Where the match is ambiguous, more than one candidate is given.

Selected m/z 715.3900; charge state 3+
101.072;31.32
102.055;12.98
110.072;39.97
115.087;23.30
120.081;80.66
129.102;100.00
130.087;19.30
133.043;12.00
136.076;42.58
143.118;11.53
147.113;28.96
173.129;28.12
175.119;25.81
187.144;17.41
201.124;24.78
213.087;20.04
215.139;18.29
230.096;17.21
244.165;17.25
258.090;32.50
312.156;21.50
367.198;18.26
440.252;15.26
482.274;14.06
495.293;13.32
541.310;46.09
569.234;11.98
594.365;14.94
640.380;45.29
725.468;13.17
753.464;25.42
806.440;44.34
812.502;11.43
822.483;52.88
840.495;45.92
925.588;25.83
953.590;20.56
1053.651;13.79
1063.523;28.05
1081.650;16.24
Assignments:
imm. Q 101.072
b2-NH3++ 120.081
y1-H2O 129.102
y1-NH3 130.087
imm. C(cam) 133.043
imm. Y 136.076
y1 147.113
int(IS-CO) 173.129
int(IS) 201.124
int(PD) 213.087
int(PC(+57.02)-CO) 230.096
int(PC(+57.02)) 258.090
int(PDV) 312.156
y3 367.198
int(PDVK) 440.252
y4 495.293
b5 541.310
y5 594.365
b6 640.380
a7 725.468
b7 753.464
y7 806.440
a8 812.502
b8-H2O 822.483
b8 840.495
a9 925.588
b9 953.590
a10 1053.651
y9 1063.523
b10 1081.650
Best hit: VRLGDVISIQPC(+57.02)PDVKYGK
Certainty: 99%
Modified residues: carbamidomethylation on C12 | Elemental formula: C95H158N26O28S | Error: +1.0 ppm | Matched intensity: 83% | Cleavages seen: 11 of 18 | Species: Homo sapiens

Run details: The material is from Homo sapiens. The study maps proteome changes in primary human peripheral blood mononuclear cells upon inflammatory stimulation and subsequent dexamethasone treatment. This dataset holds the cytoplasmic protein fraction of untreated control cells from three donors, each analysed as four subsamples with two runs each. Sample conditions: material: peripheral blood mononuclear cells; treatment: untreated control; extract: cytoplasmic proteins; method: LC-MS/MS, Q Exactive. Protease used: trypsin. Method used for fragmentation: HCD.